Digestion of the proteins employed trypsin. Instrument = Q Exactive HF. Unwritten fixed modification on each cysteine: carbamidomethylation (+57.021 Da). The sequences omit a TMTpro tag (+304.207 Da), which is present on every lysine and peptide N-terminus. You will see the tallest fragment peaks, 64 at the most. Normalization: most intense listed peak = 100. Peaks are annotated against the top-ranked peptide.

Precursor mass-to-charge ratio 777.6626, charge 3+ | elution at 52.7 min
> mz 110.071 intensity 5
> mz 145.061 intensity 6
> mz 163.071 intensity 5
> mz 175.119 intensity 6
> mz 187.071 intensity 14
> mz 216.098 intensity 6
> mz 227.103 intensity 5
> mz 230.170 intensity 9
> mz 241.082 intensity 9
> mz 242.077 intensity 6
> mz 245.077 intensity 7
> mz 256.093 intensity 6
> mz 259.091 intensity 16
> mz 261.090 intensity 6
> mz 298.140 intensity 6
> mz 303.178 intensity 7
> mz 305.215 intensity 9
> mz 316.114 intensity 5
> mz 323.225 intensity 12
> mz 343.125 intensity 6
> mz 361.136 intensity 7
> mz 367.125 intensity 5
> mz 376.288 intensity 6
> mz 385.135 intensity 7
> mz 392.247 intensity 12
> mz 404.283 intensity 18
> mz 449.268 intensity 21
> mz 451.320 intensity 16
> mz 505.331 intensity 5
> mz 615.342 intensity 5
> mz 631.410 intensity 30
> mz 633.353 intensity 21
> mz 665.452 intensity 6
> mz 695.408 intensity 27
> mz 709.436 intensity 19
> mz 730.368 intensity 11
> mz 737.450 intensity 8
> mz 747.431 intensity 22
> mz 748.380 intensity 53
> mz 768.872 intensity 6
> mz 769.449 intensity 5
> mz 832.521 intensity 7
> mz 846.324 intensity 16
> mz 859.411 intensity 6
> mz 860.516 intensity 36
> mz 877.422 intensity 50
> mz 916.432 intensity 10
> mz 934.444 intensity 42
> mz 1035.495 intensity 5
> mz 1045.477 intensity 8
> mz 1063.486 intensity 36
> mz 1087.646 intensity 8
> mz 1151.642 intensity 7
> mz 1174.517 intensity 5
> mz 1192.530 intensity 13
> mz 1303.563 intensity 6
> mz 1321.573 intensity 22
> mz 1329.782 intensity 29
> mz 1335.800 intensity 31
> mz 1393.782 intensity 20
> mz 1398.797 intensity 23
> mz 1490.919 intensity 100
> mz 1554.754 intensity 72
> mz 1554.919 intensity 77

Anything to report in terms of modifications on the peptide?
No, nothing to report.

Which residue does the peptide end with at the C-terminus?
That is serine (S).

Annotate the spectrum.
163.071 is y2 +GS | 392.247 is b1 +S | 449.268 is b2 +G | 633.353 is b4 +PS | 748.380 is b5 +D | 877.422 is b6 +E | 934.444 is b7 +G | 1063.486 is b8 +E | 1192.530 is b9 +E | 1321.573 is b10 +E | 145.061 is y2-H2O | 361.136 is y4-NH3 | 615.342 is b4-H2O | 730.368 is b5-H2O | 859.411 is b6-H2O | 916.432 is b7-H2O | 1045.477 is b8-H2O | 1174.517 is b9-H2O | 1303.563 is b10-H2O | 1035.495 is a8 | 316.114 is internal EGE | 305.215 is intact tag

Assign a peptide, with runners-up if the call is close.
SGPSDEGEEEMEDGTVTNGS
Match confidence: 99%

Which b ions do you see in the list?
b1, b2, b4, b5, b6, b7, b8, b9 and b10.

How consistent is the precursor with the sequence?
Taking 777.6628 as the calculated m/z, the error equals -0.2 ppm.

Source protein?
Small nuclear ribonucleoprotein polypeptide A' (Snrpa1, A0A8I6AMZ5), residues 240 to 259.